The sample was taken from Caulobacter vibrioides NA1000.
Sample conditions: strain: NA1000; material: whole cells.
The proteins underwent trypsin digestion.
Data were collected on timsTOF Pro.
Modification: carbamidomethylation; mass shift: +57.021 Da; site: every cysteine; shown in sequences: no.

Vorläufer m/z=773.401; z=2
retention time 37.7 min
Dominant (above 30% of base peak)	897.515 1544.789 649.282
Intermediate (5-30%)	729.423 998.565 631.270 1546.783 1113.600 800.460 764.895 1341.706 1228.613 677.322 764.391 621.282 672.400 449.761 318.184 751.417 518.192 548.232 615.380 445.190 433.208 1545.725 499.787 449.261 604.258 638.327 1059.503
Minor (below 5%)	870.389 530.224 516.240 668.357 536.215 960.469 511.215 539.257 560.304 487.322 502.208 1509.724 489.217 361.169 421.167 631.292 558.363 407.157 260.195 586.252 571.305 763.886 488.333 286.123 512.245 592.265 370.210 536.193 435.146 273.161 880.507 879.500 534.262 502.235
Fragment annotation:
m/z 260.195: y2
m/z 318.184: b3
m/z 433.208: b4
m/z 445.190: int. LDDT
m/z 449.261: y11^2+
m/z 487.322: y5
m/z 499.787: y12^2+
m/z 530.224: b5-H2O
m/z 548.232: b5
m/z 558.363: y6
m/z 615.380: y7
m/z 631.270: b6-H2O
m/z 649.282: b6
m/z 672.400: y8
m/z 729.423: y9
m/z 764.391: precursor-H2O^2+
m/z 764.895: precursor-NH3^2+
m/z 800.460: y10
m/z 897.515: y11
m/z 998.565: y12
m/z 1113.600: y13
m/z 1228.613: y14
m/z 1341.706: y15
Leading candidate: GFLDDTPAGGGAGAVLK (almost certain, 99%)
Calculated monoisotopic mass: 1544.7835 Da; Backbone bonds with an ion: 12 of 16; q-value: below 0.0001; From protein: tRNA (guanine-N(1)-)-methyltransferase (trmD, Q9ABM9); Location: 50-66; Organism: Caulobacter vibrioides; Order not shown by the fragments: G1-F2, G13-V15, L16-K17